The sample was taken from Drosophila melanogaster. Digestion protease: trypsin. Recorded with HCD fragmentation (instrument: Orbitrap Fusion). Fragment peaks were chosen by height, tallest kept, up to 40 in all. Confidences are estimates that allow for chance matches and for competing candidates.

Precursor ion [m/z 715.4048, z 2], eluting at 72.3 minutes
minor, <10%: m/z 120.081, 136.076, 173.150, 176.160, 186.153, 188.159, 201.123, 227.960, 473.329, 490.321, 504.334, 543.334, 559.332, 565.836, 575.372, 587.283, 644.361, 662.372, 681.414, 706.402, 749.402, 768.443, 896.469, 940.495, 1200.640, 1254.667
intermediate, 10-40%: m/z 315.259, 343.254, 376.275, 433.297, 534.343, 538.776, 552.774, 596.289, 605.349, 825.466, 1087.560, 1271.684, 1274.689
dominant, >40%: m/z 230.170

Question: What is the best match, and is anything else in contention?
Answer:
1. (+229.16)-IFDGSFTGK(+229.16) 99%

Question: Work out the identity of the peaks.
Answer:
376.275  y1
433.297  y2
534.343  y3
681.414  y4
768.443  y5
825.466  y6
940.495  y7
1087.560  y8
343.254  b1
490.321  b2
605.349  b3
662.372  b4
749.402  b5
896.469  b6
644.361  b4-H2O
315.259  a1
706.402  precursor-H2O^2+
120.081  Imm-F
230.170  whole tag

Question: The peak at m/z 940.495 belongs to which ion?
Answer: Ion: y7. m/z: 940.495. Corresponds to the last 7 residues (DGSFTGK), charge 1+.